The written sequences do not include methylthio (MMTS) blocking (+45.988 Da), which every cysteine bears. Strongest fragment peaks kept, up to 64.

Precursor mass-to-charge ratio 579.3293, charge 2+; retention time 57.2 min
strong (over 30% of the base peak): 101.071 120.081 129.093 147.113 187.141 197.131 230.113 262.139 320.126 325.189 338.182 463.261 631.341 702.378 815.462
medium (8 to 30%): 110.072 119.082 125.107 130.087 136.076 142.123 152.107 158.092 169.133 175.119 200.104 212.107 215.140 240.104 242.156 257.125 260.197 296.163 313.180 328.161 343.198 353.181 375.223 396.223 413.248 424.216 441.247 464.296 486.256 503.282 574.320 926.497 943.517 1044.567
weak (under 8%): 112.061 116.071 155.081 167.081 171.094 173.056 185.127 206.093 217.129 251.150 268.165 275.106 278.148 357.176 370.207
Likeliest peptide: LTQLAGAQLDK
Posterior probability: 0.99
Calculated mass: 1156.6452 Da
Precursor error: -1.0 ppm
Explained intensity: 56%
Bond coverage: 10 of 10
Measured neutral mass: 1156.644 Da
Explained peaks:
  702.38 y7
  101.07 imm(Q)
  631.34 y6
  815.46 y8
  197.13 b2-18
  147.11 y1
  325.19 b3-18
  230.11 int. TQ
  262.14 y2
  463.26 y9-18^2
  375.22 y3
  926.50 y9-17
  215.14 b2
  130.09 y1-17
  257.13 int. GAQ
  343.20 b3
  328.16 int. AGAQ
  200.10 int. AQ
  503.28 y4
  486.26 y4-17
  943.52 y9
  574.32 y5
  1044.57 y10
  370.21 int. QLAG
  357.18 int. QLD
  185.13 int. LA

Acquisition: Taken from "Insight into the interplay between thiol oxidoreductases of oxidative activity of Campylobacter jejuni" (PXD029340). Source species: Campylobacter jejuni subsp. jejuni 81116. Proteins were proteolysed with trypsin. Data acquired on Q Exactive.